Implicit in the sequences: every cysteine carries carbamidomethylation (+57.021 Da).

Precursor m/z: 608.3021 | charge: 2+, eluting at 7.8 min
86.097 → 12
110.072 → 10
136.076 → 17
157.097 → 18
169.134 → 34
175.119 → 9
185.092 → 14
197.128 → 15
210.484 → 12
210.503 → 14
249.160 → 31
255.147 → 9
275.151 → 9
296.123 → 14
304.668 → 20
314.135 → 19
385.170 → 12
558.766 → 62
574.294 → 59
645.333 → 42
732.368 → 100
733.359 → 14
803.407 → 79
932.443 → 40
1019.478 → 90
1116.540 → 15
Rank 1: VPSEASAGSGTPR
Confidence: confident
PTMs: none; Calculated mass: 1214.5891 Da; Share of listed intensity explained: 82%; Bonds covered: 8 of 12; From protein: Prolyl hydroxylase EGLN2 (EGLN2, Q96KS0); Order taken from the database: G8-P12
Assignments:
86.097 → 12 "?"
110.072 → 10 "?"
136.076 → 17 "?"
157.097 → 18 "PS-CO internal"
169.134 → 34 "a2+"
175.119 → 9 "y1+"
185.092 → 14 "PS internal"
197.128 → 15 "b2+"
210.484 → 12 "?"
210.503 → 14 "?"
249.160 → 31 "?"
255.147 → 9 "y2-NH3+"
275.151 → 9 "?"
296.123 → 14 "PSE-H2O internal"
304.668 → 20 "?"
314.135 → 19 "PSE internal"
385.170 → 12 "PSEA internal"
558.766 → 62 "y12++"
574.294 → 59 "y6+"
645.333 → 42 "y7+"
732.368 → 100 "y8+"
733.359 → 14 "?"
803.407 → 79 "y9+"
932.443 → 40 "y10+"
1019.478 → 90 "y11+"
1116.540 → 15 "y12+"

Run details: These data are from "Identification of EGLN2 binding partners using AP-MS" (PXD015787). Organism of origin: Homo sapiens. Conditions of this sample: material: cell lysate GST pull-down; extract: GST affinity purification, tryptic peptides. The proteins underwent trypsin digestion. Data were collected with HCD fragmentation on Q Exactive.